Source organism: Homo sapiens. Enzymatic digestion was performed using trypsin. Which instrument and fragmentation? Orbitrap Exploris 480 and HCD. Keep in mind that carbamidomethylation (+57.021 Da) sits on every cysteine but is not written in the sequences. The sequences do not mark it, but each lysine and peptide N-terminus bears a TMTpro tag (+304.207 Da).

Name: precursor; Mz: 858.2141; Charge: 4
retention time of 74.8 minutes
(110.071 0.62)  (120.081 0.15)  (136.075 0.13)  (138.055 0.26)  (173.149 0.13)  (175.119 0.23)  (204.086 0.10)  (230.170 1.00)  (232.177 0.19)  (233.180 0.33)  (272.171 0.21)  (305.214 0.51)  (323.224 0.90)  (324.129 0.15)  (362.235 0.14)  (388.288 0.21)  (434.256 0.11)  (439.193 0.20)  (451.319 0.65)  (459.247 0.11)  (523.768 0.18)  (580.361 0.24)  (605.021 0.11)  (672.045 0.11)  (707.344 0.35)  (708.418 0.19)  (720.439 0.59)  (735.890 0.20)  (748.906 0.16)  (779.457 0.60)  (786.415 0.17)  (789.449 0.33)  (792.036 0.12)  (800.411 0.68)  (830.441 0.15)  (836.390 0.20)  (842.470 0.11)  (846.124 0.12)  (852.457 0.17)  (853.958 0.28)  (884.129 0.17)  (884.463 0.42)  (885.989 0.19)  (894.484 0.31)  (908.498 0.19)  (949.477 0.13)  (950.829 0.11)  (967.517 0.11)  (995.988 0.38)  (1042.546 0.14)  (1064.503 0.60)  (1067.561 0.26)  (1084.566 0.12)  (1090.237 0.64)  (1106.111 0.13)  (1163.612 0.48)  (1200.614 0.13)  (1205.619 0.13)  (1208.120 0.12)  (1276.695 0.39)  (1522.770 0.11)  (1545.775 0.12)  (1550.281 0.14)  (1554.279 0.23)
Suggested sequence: GTEDELDKYSEDLKDAQEK [very strong]
Formula: C124[13C]28H245N27[15N]8O52
Theoretical neutral mass: 3428.8305 Da
Backbone bonds with an ion: 14 of 18
Species: Homo sapiens
Annotated peaks: 136.075 is imm. Y; 305.214 is cleaved tag; 362.235 is b1; 451.319 is y1; 580.361 is y2; 707.344 is b4; 708.418 is y3; 720.439 is y7++; 748.906 is b8++; 779.457 is y4; 789.449 is y12+++; 830.441 is b9++; 836.390 is b5; 842.470 is y9++; 846.124 is b14+++; 853.958 is parent-NH3++++; 884.463 is b15+++; 885.989 is y10++; 894.484 is y5; 908.498 is y15+++; 949.477 is b6; 950.829 is b17+++; 967.517 is y11++; 995.988 is b12++; 1064.503 is b7